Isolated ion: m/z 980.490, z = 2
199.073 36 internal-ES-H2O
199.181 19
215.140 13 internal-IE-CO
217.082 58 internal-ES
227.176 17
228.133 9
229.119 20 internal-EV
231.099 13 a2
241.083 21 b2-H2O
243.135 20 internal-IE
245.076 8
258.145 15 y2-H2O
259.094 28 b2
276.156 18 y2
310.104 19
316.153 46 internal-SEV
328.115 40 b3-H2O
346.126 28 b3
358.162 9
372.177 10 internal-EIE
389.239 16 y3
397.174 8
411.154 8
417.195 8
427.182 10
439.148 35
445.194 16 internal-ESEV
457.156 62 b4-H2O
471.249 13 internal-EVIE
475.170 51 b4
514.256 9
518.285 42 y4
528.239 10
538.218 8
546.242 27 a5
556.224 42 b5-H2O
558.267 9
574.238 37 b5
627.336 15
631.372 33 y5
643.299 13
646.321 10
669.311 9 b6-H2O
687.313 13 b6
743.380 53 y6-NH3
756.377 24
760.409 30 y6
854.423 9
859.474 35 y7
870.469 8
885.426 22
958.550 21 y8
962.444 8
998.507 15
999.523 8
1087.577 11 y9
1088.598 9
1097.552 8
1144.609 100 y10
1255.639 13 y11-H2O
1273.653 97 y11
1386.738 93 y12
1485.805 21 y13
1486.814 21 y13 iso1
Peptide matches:
1. EESEVIEGEVVEIEIEK: 99%
PTMs: none; Elemental formula: C84H138N18O35; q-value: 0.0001; Precursor neutral mass: 1958.965 Da; Residues the ladder does not order: E16-K17

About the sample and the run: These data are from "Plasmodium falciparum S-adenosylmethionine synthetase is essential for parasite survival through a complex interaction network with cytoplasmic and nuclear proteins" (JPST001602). Recorded for this sample: organism: Plasmodium falciparum; strain: NF54; extract: streptavidin pull-down of biotinylated proteins; method: nanoLC-MS/MS Orbitrap Exploris 480 DDA positive mode. Proteolytic enzyme: trypsin. Ions fragmented via HCD.